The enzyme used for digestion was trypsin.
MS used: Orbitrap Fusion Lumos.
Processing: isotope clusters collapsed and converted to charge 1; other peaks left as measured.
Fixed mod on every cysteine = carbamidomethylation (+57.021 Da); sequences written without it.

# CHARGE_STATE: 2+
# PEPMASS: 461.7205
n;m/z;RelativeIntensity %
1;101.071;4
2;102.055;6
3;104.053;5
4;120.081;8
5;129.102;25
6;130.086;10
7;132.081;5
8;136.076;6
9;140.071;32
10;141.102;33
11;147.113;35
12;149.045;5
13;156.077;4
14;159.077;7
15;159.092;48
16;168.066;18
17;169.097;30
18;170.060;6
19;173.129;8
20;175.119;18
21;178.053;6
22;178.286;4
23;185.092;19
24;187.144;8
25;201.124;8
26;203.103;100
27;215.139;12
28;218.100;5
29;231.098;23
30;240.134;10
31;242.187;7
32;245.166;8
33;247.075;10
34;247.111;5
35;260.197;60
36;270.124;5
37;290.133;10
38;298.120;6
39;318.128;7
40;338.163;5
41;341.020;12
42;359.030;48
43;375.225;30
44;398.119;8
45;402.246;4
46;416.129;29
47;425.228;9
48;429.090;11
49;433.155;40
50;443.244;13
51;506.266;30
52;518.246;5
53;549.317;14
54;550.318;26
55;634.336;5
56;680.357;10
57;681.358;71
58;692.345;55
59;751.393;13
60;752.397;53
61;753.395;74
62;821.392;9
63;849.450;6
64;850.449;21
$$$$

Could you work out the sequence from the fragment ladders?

Precursor record: m/z 461.7205 | charge 2+ | neutral mass 921.426 Da.

y-ion ladder, read starting at the C-terminus, from H2O plus a proton (19.018):
y1 147.113: +128.095 = K
y2 260.197: +113.084 = L/I
y3 375.225: +115.028 = D
y4 506.266: +131.041 = M
y5 692.345: +186.079 = W
y6 821.392: +129.047 = E
MH+ exceeds the last y ion by 101.04, corresponding to T

The peptide comes out as TEWMDLK, calculated mass 921.427 Da. Caveat: nothing in these steps tells L from I.

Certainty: 99%
Matched peaks: y1 +K 147.113, y2 +L 260.197, y3 +D 375.225, y4 +M 506.266, y5 +W 692.345, y6 +E 821.392, b2 +TE 231.098, y1-H2O 129.102, y1-NH3 130.086, y2-H2O 242.187, y5-NH3++ 338.163, a2 203.103, internal-WMD 433.155, E immonium 102.055, M immonium 104.053, W immonium 159.092